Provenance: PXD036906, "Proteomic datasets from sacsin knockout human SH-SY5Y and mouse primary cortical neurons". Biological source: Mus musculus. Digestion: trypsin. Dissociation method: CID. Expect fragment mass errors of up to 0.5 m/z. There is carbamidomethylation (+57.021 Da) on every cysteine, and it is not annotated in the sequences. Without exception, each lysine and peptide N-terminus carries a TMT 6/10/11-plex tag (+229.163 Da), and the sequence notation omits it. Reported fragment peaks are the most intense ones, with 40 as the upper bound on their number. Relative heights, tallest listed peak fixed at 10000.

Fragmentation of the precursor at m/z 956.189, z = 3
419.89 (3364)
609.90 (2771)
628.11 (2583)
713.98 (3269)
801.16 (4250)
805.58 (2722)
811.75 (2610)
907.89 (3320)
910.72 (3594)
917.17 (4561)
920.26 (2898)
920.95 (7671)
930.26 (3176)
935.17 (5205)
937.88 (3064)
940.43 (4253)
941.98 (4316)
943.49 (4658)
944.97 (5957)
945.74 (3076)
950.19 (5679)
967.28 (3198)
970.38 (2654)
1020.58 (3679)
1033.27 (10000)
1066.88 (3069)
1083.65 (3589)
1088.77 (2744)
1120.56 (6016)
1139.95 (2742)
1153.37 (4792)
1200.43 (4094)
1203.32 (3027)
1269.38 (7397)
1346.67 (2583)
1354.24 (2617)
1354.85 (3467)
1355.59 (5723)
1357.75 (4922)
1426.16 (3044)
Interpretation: THCPIYLVNVSSISAGDVIAAAK with a sodium ion in place of a proton (+21.982 Da) (unlocalised) (very weak, 30%)
Explained peaks: 1120.56 (y20²⁺) | 950.19 (precursor-H2O³⁺) | 801.16 (b12²⁺) | 1200.43 (y21²⁺) | 419.89 (b5²⁺) | 713.98 (b10²⁺) | 1139.95 (b19²⁺) | 628.11 (b3)